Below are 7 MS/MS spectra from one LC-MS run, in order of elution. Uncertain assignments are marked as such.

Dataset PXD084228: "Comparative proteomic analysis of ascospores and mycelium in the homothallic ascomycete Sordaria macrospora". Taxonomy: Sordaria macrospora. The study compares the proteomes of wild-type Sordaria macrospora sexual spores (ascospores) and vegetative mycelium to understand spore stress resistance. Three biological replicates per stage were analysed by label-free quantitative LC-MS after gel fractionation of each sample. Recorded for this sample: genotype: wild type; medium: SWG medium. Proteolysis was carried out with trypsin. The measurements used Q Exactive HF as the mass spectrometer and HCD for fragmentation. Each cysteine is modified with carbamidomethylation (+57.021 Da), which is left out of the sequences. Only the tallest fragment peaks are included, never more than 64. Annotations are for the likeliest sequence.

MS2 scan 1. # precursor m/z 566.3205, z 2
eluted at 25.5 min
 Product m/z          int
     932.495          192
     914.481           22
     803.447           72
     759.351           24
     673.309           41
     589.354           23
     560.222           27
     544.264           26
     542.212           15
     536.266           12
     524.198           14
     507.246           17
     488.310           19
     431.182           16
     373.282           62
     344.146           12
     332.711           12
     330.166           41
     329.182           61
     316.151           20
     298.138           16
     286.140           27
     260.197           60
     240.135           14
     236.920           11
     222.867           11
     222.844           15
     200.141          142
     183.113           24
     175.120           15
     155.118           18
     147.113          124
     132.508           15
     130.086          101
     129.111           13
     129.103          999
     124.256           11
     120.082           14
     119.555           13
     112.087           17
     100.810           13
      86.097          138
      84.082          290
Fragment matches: {"175.120": "y1 +R", "803.447": "y6", "932.495": "y7 +E", "200.141": "b2 +KA", "329.182": "b3 +E", "914.481": "y7-H2O", "183.113": "b2-NH3", "84.082": "immonium K-NH3", "112.087": "immonium R-NH3"}
Top hit: KAEHYVKTR (40%)

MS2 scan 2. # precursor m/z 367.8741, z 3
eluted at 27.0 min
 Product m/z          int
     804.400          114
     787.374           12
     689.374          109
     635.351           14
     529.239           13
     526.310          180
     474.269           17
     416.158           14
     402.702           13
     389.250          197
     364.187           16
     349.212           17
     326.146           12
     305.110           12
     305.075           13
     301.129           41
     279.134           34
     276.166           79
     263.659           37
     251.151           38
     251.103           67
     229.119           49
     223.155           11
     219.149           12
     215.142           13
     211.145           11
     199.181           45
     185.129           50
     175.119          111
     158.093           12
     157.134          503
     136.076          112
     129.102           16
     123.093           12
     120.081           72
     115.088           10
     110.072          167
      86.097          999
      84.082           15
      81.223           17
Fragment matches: no assignments
Top hit: unidentified

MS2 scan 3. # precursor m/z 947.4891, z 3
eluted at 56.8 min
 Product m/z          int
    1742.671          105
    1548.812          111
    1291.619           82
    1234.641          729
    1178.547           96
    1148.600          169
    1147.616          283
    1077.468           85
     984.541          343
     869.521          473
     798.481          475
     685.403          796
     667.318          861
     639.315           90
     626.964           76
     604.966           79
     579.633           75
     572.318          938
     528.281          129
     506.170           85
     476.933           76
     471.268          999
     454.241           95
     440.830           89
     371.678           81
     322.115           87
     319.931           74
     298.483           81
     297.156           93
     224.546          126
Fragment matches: no assignments
Top hit: no peptide assigned

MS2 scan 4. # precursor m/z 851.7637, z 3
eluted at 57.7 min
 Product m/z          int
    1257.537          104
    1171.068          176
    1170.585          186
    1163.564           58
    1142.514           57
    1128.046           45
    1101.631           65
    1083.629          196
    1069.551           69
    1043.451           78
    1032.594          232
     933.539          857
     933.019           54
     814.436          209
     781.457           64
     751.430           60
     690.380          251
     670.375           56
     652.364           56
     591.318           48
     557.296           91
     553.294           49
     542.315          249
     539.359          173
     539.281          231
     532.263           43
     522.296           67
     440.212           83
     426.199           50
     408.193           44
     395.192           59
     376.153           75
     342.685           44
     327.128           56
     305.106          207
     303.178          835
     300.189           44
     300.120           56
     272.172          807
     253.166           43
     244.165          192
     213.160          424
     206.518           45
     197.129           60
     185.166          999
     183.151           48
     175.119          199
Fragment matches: no assignments
Top hit: none found

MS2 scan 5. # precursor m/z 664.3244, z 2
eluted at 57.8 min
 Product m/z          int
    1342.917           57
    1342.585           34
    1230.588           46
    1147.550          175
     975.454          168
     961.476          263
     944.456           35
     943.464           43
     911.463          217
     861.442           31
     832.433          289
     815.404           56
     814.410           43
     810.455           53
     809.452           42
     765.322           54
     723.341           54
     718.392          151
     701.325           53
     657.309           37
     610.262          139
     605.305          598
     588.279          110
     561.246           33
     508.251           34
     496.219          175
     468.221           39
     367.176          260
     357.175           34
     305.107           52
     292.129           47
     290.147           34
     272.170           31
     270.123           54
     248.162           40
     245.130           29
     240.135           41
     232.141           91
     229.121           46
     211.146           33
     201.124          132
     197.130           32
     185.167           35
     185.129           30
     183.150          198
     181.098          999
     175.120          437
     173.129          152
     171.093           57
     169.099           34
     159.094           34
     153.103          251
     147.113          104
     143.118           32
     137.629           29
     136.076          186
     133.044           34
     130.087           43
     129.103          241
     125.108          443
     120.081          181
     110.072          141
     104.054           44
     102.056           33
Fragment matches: no assignments
Top hit: not identified

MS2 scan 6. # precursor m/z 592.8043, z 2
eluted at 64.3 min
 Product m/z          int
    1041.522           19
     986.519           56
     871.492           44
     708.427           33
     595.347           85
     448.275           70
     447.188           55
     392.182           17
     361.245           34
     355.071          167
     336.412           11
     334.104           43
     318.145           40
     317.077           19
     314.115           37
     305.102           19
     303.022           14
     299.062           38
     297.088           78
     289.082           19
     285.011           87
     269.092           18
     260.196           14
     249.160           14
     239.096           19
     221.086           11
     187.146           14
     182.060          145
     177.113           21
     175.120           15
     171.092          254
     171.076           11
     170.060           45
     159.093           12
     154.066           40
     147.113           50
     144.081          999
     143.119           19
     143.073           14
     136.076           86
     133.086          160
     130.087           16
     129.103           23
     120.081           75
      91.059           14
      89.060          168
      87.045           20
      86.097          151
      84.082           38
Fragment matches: no assignments
Top hit: unknown

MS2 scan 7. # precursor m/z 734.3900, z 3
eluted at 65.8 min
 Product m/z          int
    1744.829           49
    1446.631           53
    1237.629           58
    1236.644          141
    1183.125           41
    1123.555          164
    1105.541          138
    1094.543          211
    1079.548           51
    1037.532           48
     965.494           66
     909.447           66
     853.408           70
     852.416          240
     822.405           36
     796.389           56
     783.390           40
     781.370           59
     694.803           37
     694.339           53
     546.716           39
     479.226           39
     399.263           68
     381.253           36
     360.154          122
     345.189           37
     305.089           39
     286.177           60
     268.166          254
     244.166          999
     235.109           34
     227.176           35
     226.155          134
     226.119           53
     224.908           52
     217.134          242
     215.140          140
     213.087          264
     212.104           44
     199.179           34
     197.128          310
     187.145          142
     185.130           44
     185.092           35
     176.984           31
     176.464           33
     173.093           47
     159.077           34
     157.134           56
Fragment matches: no assignments
Top hit: unidentified